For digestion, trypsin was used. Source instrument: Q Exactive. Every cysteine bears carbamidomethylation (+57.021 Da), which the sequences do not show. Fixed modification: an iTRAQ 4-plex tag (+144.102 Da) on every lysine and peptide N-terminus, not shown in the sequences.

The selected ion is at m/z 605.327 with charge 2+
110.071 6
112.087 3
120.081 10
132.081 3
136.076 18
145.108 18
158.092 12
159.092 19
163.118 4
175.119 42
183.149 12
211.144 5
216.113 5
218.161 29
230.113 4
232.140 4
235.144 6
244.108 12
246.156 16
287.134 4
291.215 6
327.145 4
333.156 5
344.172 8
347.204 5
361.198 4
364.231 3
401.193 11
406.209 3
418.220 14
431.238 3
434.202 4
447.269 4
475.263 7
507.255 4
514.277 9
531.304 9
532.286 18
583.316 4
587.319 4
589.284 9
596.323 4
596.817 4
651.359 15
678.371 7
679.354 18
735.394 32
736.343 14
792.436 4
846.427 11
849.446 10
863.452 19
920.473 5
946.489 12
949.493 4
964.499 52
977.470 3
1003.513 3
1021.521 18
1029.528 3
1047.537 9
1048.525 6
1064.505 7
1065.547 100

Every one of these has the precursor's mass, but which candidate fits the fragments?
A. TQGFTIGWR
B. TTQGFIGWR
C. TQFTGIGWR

The answer is TTQGFIGWR, option B.

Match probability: 99%
Peak annotations:
mz,ion
964.499,y8
175.119,y1
735.394,y6
218.161,a1
159.092,imm. W
863.452,y7
679.354,b5
532.286,b4
145.108,whole tag
246.156,b1
651.359,a5
418.220,y3
244.108,internal GW
158.092,y1-NH3
946.489,y8-H2O
846.427,y7-NH3
401.193,y3-NH3
120.081,imm. F
514.277,b4-H2O
531.304,y4
344.172,y2-NH3
678.371,y5
475.263,b3
333.156,internal QGF
347.204,b2
216.113,internal GW-CO
230.113,internal TQ
434.202,internal TQGF
596.323,precursor-H2O^2
447.269,a3
361.198,y2
596.817,precursor-NH3^2
287.134,internal TQG
792.436,b6
112.087,imm. R-NH3